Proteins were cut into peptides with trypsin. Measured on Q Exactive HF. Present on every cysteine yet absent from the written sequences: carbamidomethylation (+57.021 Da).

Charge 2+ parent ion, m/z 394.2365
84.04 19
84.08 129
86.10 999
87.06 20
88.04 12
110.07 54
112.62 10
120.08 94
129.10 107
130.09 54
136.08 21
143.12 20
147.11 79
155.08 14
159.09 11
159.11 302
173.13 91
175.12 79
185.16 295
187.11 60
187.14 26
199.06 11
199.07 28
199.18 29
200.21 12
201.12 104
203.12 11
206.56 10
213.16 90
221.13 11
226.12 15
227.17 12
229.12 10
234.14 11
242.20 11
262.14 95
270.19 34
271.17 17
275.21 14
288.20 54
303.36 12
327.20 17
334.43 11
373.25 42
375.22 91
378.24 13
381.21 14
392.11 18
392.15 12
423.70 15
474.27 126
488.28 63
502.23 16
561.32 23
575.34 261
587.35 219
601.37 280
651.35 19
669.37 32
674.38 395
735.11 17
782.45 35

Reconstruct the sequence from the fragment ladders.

The precursor sits at m/z 394.2365 with charge 2+, so the neutral mass is 786.458 Da.

Reading the y ions from the C-terminus, with water plus a proton (19.018) as the start:
y1 175.12: +156.10 = R
y2 288.20: +113.08 = L/I
y? 474.27: +186.07 = possibly W, or A + D, or E + G (order not shown)
y? 587.35: +113.08 = L/I
y? 674.38: +87.03 = S
Gap between the last y ion and the whole peptide (MH+): 113.09 = L/I

From these steps alone: LSL[186.07 Da]LR. Mass does not tell L from I, so L stands for either.

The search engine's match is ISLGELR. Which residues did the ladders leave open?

186.07 Da is GE, whose residues add up to 186.064.
Whole peptide: calculated 786.460 Da, measured 786.458.

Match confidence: highly likely, 95%
Fragment annotation: 175.12 (y1), 288.20 (y2), 474.27 (y4), 587.35 (y5), 674.38 (y6), 201.12 (b2), 270.19 (y2-H2O), 271.17 (y2-NH3), 173.13 (a2), 84.04 (imm(E-H2O)), 86.10 (imm(L/I))